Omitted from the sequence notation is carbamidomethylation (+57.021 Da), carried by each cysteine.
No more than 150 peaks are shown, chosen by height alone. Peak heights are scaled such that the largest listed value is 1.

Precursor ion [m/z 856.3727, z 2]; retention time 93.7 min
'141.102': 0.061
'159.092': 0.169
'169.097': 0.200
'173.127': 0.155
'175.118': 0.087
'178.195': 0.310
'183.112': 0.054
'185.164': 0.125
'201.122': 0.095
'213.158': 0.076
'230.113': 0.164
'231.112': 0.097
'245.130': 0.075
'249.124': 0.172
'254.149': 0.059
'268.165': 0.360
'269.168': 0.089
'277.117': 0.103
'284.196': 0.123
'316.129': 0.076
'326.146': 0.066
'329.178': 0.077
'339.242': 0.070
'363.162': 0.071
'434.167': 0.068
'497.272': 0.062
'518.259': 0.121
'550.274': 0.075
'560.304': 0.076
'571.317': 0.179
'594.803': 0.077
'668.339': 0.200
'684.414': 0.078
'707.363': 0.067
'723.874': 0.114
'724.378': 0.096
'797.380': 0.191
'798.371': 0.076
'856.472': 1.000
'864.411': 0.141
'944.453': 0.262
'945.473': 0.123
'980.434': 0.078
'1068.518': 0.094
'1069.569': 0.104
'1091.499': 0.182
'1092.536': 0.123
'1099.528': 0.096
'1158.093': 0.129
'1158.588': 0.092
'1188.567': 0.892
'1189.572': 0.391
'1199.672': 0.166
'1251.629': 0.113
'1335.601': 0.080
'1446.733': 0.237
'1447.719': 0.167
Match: EFSCPFFETSAAYR
Probability correct: 99%
Mods: only the fixed ones
Theoretical neutral mass: 1710.7348 Da
Share of listed intensity explained: 30%
Source protein: GTP-binding protein Rit1 (RIT1, Q92963)
Position in protein: 155-168
Taxon: Homo sapiens
Measured neutral mass: 1710.731 Da
Matched peaks:
y1: 175.118
internal SAA: 230.113
a2: 249.124
b2: 277.117
y6: 668.339
y7: 797.380
y8: 944.453
y9: 1091.499
y10: 1188.567
y10 iso1: 1189.572

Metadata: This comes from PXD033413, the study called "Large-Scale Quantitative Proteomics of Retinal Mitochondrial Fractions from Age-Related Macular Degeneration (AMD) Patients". The material is from Homo sapiens. Digestion was done with trypsin. Instrument used: Orbitrap Fusion Lumos.